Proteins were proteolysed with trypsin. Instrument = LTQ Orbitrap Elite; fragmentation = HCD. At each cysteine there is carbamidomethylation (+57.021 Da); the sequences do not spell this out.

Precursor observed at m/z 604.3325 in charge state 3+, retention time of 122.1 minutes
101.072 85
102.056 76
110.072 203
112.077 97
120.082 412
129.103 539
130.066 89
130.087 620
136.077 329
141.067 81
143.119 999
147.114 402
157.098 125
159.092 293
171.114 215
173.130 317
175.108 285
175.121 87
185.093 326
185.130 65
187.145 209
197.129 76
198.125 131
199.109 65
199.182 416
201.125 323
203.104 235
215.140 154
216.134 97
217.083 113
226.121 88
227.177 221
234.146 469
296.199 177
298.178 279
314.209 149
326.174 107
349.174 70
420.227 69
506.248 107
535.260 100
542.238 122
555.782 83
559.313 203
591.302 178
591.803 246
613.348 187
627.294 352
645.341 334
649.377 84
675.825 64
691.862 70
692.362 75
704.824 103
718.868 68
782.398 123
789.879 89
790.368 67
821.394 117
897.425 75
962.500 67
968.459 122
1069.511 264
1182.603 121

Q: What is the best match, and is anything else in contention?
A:
1) TTLLSIITADHPQSWK | very strong, 98%

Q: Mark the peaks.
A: immonium Q (101.072); immonium H (110.072); y1-H2O (129.103); y1-NH3 (130.087); y1 (147.114); immonium W (159.092); a2 (175.108); b2-H2O (185.093); b2 (203.104); int LLS-H2O (296.199); b3-H2O (298.178); int LLS (314.209); y3 (420.227); y9++ (535.260); y10++ (591.803); y5 (645.341); y12++ (691.862); y12++ isotope (692.362); y6 (782.398); y7 (897.425); y8 (968.459); y9 (1069.511); y10 (1182.603)